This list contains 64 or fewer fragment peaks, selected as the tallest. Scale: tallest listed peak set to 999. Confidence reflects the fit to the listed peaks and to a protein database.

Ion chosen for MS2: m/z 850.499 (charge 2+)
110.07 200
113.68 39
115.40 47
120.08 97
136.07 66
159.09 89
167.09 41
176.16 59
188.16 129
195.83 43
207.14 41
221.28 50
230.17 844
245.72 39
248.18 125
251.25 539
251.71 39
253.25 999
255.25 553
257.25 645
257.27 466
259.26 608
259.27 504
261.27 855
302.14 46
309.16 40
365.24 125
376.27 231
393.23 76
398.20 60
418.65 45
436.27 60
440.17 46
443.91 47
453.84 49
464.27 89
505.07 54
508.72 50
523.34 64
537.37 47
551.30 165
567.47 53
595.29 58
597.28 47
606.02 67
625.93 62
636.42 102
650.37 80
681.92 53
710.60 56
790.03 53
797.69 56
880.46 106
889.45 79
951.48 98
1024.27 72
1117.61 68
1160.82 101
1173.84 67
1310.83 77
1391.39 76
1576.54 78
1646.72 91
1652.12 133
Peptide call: [+229.1629]-YASVTEALLFK[+229.1629]
Confidence in the match: fairly high
Formula: C75[13C]8H132N14[15N]2O21
Share of listed intensity explained: 22%
Protein match: Tripartite motif-containing protein 2/3 (MGAL_10B036436, A0A8B6EG28)
Location: 317-327
Residues the ladder does not order: T5-E6
Peak assignments: 120.08 immonium F, 136.07 immonium Y, 230.17 cleaved tag, 365.24 a1, 376.27 y1, 393.23 b1, 436.27 a2, 464.27 b2, 523.34 y2, 551.30 b3, 636.42 y3, 650.37 b4, 880.46 b6, 951.48 b7

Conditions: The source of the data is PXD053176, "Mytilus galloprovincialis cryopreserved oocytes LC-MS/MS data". Taxon: Mytilus galloprovincialis. Experimental condition: material: oocytes; multiplexed conditions: seawater control, DMSO 1.5 M, ethylene glycol 1.5 M, each cryoprotectant with flash freezing or monitored slow freezing; fraction: 7. The sample was digested using trypsin. Acquisition instrument: LTQ Orbitrap Elite.